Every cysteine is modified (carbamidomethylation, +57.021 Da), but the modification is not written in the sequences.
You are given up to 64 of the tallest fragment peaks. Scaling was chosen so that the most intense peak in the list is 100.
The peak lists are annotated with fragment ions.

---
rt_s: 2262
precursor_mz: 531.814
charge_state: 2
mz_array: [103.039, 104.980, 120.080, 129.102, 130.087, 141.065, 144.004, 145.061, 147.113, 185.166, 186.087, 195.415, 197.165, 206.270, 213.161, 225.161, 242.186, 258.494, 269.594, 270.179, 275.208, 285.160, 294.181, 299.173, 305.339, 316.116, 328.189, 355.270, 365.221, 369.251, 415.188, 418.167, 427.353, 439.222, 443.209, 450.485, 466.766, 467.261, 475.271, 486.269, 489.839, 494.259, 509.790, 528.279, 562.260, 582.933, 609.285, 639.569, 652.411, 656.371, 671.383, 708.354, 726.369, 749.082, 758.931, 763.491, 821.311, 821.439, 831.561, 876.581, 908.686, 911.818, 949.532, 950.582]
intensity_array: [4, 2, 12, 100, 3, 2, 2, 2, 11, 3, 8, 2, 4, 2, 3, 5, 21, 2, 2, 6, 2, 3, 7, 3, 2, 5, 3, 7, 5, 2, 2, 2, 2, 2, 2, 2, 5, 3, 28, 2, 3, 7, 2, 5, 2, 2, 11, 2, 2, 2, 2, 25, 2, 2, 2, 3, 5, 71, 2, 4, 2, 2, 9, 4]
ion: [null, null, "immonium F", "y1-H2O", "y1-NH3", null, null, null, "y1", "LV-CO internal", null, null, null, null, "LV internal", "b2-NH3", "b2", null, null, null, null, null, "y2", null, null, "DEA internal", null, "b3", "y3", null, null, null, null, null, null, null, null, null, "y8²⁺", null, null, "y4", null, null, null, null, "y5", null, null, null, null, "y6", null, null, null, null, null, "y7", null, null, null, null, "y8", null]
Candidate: LKLVDEAFK [99%]
Mods: none
Formula: C50H83N11O14
Explained intensity: 74%
Bonds covered: 8 of 8
Taxon: Homo sapiens
Precursor neutral mass: 1061.613 Da

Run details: The sample was prepared from Homo sapiens. Cleavage enzyme: trypsin. The technique used to fragment the peptides was HCD.